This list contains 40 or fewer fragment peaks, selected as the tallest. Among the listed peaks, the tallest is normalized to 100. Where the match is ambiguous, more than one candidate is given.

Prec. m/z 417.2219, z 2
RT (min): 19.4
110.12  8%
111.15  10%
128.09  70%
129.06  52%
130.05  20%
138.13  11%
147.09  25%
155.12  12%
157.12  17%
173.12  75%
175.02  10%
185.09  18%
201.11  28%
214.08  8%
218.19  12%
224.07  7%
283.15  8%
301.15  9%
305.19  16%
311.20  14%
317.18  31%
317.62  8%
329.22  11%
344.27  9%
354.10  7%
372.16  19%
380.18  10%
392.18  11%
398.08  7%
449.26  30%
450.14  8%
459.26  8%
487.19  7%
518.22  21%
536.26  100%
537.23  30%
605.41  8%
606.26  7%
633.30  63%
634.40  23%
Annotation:
y(1) +K 147.09
y(2) +A 218.19
y(3) +S 305.19
y(4) +S 392.18
y(5) +G 449.26
y(6) +S 536.26
y(7) +P 633.30
y(7)++ 317.18
b(2) +VT 201.11
y(6)-H2O 518.22
a(2) 173.12
y(5) 13C 450.14
y(6) 13C 537.23
y(7) 13C 634.40
Call: VTPSGSSAK
Reliability: very high, 99%
Competing matches: none close
Mods: none
Calculated monoisotopic mass: 832.4290 Da
Precursor mass error: +0.2 ppm
Cleavages seen: 7 of 8
Organism: Chlamydomonas reinhardtii

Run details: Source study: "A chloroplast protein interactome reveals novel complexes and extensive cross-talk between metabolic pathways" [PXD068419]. Sample origin: Chlamydomonas reinhardtii. Recorded for this sample: material: cells; genotype: expressing Venus-3xFLAG-tagged chloroplast protein; treatment: anti-FLAG affinity purification; medium: TP medium, air bubbling, 150 umol photons m-2 s-1 light; extract: FLAG pull-down eluate, in-gel tryptic digest. Enzyme used for proteolysis: trypsin. Acquired on Orbitrap Fusion Lumos. The fragment scans are low resolution (about ±0.5 m/z).